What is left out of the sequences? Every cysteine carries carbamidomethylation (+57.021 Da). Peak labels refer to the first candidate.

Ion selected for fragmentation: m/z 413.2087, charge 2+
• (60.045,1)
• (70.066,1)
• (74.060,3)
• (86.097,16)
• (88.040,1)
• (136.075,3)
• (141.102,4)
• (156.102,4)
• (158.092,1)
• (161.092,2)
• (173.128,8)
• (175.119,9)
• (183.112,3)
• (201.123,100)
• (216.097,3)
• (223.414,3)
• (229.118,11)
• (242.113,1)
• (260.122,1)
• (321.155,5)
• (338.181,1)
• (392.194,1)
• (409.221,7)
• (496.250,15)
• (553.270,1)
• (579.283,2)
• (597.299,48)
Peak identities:
* 175.119 = y1
* 338.181 = y2
* 409.221 = y3
* 496.250 = y4
* 597.299 = y5
* 229.118 = b2
* 158.092 = y1-NH3
* 321.155 = y2-NH3
* 392.194 = y3-NH3
* 579.283 = y5-H2O
* 88.040 = a1
* 201.123 = a2
* 242.113 = int TSA-H2O
* 260.122 = int TSA
* 60.045 = imm. S
* 74.060 = imm. T
* 86.097 = imm. L/I
* 136.075 = imm. Y
First choice: DITSAYR - near certain
Monoisotopic mass: 824.4028 Da
Precursor mass error: +0.0 ppm
Bond coverage: 5 of 6
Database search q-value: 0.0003
Stretches of unproven order: D1-I2

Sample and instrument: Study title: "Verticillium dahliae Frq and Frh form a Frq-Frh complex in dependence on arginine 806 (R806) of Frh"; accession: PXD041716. organism=Verticillium dahliae JR2. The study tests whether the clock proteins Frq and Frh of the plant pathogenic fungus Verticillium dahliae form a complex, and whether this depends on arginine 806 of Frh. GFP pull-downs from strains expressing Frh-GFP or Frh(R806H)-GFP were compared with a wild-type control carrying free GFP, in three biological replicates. Digested with trypsin. Measurements were performed with Q Exactive HF as the instrument. Peaks come from MaxQuant's processed lists, in which most multiply charged fragments are given as 1+.